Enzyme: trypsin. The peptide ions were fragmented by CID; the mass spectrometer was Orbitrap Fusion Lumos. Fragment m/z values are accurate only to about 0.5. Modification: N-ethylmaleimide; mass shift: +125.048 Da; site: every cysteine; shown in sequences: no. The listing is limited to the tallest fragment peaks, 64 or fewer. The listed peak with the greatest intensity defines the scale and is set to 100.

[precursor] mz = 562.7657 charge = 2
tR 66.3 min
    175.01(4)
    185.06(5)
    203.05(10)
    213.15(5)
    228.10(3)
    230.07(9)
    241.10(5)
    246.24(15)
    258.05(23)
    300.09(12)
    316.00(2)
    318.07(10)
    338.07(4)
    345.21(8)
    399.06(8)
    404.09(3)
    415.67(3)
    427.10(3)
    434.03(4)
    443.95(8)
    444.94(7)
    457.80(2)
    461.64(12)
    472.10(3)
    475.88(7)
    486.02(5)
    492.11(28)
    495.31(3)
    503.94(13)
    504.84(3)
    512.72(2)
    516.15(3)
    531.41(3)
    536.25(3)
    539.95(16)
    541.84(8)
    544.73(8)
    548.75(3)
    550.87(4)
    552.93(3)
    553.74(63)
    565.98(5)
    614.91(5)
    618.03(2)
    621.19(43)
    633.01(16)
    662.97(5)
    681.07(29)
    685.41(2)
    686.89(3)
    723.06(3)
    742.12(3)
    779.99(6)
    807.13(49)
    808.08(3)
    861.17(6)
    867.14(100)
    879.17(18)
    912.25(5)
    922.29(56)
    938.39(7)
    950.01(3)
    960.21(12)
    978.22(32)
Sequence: DSDWEFVVK, probability 99%
Modifications: none; Formula: C52H73N11O17; Explained intensity: 57%; Bond coverage: 7 of 8; Precursor neutral mass: 1123.517 Da
Identified fragments: 246.24 (y2) | 345.21 (y3) | 492.11 (y4) | 621.19 (y5) | 807.13 (y6) | 922.29 (y7) | 461.64 (y7(2+)) | 203.05 (b2) | 318.07 (b3) | 503.94 (b4) | 633.01 (b5) | 779.99 (b6) | 879.17 (b7) | 978.22 (b8) | 228.10 (y2-18) | 300.09 (b3-18) | 486.02 (b4-18) | 614.91 (b5-18) | 861.17 (b7-18) | 960.21 (b8-18) | 175.01 (a2) | 553.74 (p-18(2+)) | 504.84 (b4 M+1) | 808.08 (y6 M+1)